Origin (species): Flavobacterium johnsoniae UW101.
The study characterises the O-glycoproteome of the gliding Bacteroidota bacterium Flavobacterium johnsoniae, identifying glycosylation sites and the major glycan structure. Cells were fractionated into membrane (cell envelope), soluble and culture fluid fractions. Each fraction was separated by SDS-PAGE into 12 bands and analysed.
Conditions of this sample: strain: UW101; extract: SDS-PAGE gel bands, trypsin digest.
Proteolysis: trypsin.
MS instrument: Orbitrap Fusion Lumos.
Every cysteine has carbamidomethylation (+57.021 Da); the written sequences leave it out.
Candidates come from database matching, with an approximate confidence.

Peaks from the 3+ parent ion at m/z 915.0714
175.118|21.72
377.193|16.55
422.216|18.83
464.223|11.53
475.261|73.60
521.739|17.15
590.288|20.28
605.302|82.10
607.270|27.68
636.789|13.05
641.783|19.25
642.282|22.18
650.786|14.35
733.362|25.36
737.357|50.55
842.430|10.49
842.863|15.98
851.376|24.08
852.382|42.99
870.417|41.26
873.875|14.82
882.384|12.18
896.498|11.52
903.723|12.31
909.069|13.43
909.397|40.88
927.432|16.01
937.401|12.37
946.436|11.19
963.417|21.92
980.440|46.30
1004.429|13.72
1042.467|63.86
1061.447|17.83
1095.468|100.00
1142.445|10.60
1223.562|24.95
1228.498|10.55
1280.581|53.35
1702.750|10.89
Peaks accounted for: {"175.118": "y1", "475.261": "y5", "590.288": "y6", "737.357": "y7", "852.382": "y8", "980.440": "y9", "1095.468": "y10", "1223.562": "y11", "1280.581": "y12", "851.376": "y16++", "937.401": "y18++", "377.193": "b3", "605.302": "b5", "733.362": "b6", "870.417": "b7", "927.432": "b8", "464.223": "b8++", "1042.467": "b9", "521.739": "b9++", "607.270": "b11++", "650.786": "b12++", "882.384": "b16++", "963.417": "y9-NH3", "842.863": "y16-NH3++", "1061.447": "y20-NH3++", "641.783": "b12-H2O++", "873.875": "b16-NH3++", "842.430": "a7", "909.069": "precursor-H2O+++", "909.397": "precursor-NH3+++", "642.282": "b12-H2O++ iso1"}
Best candidate: GYRLDQHGN(deam)GNSYGKDQDFDGGSVR [0.99]
Mods: deamidation on N9
Matched intensity: 90%
Cleavages seen: 17 of 24
Organism: Flavobacterium johnsoniae
Measured neutral mass: 2742.192 Da
Residues the ladder does not order: G1-R3, L4-D5, G10-N11, G21-V24